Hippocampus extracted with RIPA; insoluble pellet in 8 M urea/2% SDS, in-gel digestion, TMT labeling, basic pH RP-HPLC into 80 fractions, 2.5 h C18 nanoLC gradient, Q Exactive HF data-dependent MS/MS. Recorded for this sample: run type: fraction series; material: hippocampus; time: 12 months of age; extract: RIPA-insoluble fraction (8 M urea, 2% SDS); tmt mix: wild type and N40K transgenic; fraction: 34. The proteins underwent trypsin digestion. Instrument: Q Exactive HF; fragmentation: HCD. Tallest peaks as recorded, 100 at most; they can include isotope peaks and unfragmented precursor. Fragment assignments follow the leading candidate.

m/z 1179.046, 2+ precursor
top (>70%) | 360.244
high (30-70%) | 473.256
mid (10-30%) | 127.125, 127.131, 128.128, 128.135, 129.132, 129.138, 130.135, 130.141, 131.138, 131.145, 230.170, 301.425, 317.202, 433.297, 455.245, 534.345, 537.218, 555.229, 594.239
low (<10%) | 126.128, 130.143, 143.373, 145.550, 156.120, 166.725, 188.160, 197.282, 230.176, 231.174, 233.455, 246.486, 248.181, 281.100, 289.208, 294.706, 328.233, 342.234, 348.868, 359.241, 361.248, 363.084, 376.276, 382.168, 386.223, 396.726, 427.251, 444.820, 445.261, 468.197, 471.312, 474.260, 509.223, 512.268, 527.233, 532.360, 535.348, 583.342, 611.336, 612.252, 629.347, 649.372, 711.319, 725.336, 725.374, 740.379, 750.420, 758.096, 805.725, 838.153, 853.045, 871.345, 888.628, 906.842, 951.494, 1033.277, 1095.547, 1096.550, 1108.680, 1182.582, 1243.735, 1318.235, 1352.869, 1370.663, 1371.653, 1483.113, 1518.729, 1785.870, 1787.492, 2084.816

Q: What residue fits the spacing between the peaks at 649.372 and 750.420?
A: The two peaks differ by 101.048; this matches threonine (T), residue mass 101.048.

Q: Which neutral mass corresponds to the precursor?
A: 2356.077 Da; that is (m/z − 1.00728) times 2.

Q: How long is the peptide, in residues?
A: Residue count: 19.

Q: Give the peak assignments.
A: y1 +K[+229.1629] 376.276, y2 +G 433.297, y3 +T 534.345, y4 +D 649.372, y5 +T 750.420, y7 +SN 951.494, y9 +GS 1095.547, y10 +S 1182.582, y12 +ST 1370.663, b1 +[+229.1629]-S 317.202, b2 +C[+47.9847] 468.197, b3 +S 555.229, b4 +G 612.252, b5 +V 711.319, b3-H2O 537.218, b4-H2O 594.239, a1 289.208, a3 527.233, cleaved tag 230.170, tag reporter 126.128, tag reporter 127.125, tag reporter 127.131, tag reporter 128.128, tag reporter 128.135, tag reporter 129.132, tag reporter 129.138, tag reporter 130.135, tag reporter 130.141, tag reporter 130.143, tag reporter 131.138, tag reporter 131.145, cleaved tag isotope 231.174, y3 isotope 535.348, y9 isotope 1096.550

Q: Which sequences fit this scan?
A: [+229.1629]-SC[+47.9847]SGVEFSTSGSSNTDTGK[+229.1629], probability 0.90

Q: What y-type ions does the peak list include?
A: y1, y2, y3, y4, y5, y7, y9, y10 and y12.

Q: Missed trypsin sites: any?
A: None were missed.